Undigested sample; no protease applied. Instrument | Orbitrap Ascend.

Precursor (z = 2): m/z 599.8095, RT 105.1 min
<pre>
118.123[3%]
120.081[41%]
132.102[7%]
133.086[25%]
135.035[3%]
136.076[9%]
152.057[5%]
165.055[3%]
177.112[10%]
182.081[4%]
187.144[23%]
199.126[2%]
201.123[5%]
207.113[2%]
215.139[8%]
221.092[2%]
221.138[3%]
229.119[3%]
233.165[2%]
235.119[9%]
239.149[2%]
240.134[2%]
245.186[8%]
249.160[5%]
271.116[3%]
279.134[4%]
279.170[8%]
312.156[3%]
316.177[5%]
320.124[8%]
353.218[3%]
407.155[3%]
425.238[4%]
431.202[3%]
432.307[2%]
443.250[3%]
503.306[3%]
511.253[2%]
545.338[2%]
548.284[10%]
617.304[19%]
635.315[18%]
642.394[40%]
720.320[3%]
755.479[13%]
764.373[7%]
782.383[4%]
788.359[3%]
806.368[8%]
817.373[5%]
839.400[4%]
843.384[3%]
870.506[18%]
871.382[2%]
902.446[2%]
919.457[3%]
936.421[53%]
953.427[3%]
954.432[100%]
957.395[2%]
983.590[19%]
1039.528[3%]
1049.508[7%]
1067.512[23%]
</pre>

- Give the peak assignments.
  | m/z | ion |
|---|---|
| 132.102 | y1 |
| 245.186 | y2 |
| 235.119 | b2 |
| 548.284 | b5 |
| 635.315 | b6 |
| 782.383 | b7 |
| 839.400 | b8 |
| 954.432 | b9 |
| 1067.512 | b10 |
| 316.177 | b3-H2O |
| 431.202 | b4-H2O |
| 617.304 | b6-H2O |
| 764.373 | b7-H2O |
| 936.421 | b9-H2O |
| 1049.508 | b10-H2O |
| 1039.528 | a10 |
| 201.123 | DL-CO internal |
| 229.119 | DL internal |
| 312.156 | PVD internal |
| 320.124 | FGD internal |
| 407.155 | SFGD internal |
| 120.081 | immonium F |

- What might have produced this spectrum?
  HPVDVSFGDLL
Confidence: 99%
Competing matches: none in contention

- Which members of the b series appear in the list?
  b2, b5, b6, b7, b8, b9 and b10.

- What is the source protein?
  Peptidyl-glycine alpha-amidating monooxygenase (PAM, P19021), residues 274 to 284.

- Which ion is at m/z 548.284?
  m/z 548.284 represents b5, namely the first 5 residues (HPVDV), charge 1+.

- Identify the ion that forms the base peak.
  For m/z 954.432, the assignment is b9: the first 9 residues (HPVDVSFGD), charge 1+.